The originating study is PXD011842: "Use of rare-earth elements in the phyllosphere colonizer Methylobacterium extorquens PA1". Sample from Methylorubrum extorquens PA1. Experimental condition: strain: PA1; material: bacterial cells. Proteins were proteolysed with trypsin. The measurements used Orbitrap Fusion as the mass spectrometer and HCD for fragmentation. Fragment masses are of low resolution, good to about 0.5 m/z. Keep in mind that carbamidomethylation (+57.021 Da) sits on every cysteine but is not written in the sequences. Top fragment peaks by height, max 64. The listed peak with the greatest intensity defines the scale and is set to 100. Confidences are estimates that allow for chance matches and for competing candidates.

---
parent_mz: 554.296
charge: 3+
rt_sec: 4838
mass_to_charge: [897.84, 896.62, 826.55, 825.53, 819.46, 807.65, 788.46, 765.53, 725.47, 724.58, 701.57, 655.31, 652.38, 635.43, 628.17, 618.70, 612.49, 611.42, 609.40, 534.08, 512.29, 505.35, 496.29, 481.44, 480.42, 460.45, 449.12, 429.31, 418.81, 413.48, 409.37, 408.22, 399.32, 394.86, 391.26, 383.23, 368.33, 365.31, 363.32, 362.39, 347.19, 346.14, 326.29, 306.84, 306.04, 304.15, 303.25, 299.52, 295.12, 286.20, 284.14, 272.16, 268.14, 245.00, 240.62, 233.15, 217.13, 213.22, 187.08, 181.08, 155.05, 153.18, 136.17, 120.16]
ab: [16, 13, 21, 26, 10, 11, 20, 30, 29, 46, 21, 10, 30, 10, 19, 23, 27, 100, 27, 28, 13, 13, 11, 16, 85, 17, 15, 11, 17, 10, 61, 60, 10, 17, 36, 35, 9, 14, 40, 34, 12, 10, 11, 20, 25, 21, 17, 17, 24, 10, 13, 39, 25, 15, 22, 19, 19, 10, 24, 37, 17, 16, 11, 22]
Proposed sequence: [Carbamyl]-HNIPFLATLMAHPR, moderate
Assigned peaks: y5 = 611.42 | y4 = 480.42 | y3 = 409.37 | b3 = 408.22 | y6 = 724.58 | y2 = 272.16 | b1 = 181.08 | y3-H2O or b3-NH3 = 391.26 | b6^2 = 383.23 | b5 = 652.38 | b6 = 765.53 | y5 13C = 612.49 | y7 = 825.53 | b2 = 295.12 | Imm-F = 120.16 | b7^2 or y11^3 = 418.81 | a1 = 153.18 | y4 13C = 481.44 | y8^2 = 449.12 | y8 = 896.62 | b4 or y9^2 = 505.35 | y7^2 = 413.48